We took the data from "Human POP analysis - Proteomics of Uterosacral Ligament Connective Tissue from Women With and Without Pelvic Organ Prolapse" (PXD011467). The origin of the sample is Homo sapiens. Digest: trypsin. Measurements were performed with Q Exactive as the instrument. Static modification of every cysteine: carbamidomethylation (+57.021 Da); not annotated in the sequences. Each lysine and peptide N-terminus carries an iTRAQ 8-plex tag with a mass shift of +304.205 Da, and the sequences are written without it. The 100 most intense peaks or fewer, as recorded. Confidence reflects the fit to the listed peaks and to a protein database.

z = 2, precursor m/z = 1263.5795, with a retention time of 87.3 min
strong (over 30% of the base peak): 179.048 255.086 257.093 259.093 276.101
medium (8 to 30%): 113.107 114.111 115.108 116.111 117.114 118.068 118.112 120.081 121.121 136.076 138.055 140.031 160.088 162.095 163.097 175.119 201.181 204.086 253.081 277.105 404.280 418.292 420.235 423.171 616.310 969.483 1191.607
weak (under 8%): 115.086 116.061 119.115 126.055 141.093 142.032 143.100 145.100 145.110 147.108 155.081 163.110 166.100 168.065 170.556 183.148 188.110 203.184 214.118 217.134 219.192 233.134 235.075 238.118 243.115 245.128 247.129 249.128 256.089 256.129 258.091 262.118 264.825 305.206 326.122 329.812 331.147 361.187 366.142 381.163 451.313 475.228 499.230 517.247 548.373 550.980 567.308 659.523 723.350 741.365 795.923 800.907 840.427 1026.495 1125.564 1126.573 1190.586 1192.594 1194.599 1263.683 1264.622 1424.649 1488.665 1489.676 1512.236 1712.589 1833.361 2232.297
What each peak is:
- y1 +C, 179.048
- y2 +P, 276.101
- y3 +F, 423.171
- b1 +D, 420.235
- b2 +F, 567.308
- b4 +SS, 741.365
- b5 +V, 840.427
- b6 +E, 969.483
- b7 +G, 1026.495
- b8 +V, 1125.564
- b11 +SM(+15.99)E, 1488.665
- y2-H2O, 258.091
- b4-H2O, 723.350
- b9-H2O, 1194.599
- int. PGT-H2O, 238.118
- int. PGT, 256.129
- int. FNV, 361.187
- reporter ion, 113.107
- reporter ion, 114.111
- reporter ion, 115.108
- reporter ion, 116.111
- reporter ion, 117.114
- reporter ion, 118.112
- reporter ion, 119.115
- reporter ion, 121.121
- y2 13C, 277.105
- b8 13C, 1126.573
- b11 13C, 1489.676
Possible identities:
1. DFSSVEGVSM(+15.99)EPGTFNVFPC, probability 0.90
2. DFSSVEGVSMEP(+15.99)GTFNVFPC, probability 0.10
Localization is not certain.
Elemental formula: C104[13C]7H164N25[15N]O37S2 | Theoretical neutral mass: 2525.1397 Da | Mass error: +1.9 ppm | Matched intensity: 41% | Backbone bonds with an ion: 11 of 19 | From protein: Collagen alpha-1(XIV) chain (COL14A1, Q05707) | Species: Homo sapiens